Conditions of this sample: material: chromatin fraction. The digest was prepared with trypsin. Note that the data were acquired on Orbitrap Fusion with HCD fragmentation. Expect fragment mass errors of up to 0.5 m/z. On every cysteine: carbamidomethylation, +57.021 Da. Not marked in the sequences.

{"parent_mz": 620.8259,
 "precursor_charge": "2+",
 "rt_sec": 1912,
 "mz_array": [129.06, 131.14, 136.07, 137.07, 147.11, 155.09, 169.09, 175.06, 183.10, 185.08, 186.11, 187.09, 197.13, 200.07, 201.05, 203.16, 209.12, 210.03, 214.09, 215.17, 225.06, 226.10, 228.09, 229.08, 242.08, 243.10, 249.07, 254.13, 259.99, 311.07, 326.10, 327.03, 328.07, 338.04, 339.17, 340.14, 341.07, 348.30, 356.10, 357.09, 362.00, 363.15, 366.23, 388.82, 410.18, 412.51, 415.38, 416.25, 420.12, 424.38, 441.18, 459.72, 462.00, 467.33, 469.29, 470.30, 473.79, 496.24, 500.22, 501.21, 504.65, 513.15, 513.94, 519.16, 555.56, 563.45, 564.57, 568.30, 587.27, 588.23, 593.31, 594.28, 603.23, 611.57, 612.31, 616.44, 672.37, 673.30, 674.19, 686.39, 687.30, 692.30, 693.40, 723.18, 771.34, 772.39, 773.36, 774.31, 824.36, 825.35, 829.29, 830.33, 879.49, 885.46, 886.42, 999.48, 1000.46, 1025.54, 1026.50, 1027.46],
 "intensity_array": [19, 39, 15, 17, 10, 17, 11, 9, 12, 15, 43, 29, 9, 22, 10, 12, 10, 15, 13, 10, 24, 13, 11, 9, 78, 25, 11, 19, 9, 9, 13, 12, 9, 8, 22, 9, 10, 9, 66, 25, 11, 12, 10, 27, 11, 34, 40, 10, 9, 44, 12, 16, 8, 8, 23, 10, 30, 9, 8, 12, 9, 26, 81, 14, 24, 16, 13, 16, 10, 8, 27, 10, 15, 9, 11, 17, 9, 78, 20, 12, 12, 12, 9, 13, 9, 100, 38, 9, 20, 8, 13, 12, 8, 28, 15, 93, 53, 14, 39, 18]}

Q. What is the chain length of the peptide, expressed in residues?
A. Length: 11 residues.

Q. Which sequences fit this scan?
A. IQNIVGSCDVK[+8.0142]
Confidence: 0.99

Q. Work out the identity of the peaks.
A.
y7	772.39
y9	999.48
y6	673.30
b2	242.08
b3	356.10
y9 iso1	1000.46
y7 iso1	773.36
y8	885.46
b2-17	225.06
b4	469.29
b3-17	339.17
y6 iso1	674.19
y2	254.13
y1-18	137.07
y1	155.09
b5	568.30
y8 iso1	886.42
a2	214.09
b4 iso1	470.30

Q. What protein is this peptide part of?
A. TATA-box-binding protein (SPT15, P13393), residues 157 to 167.

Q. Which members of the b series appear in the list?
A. b2, b3, b4 and b5.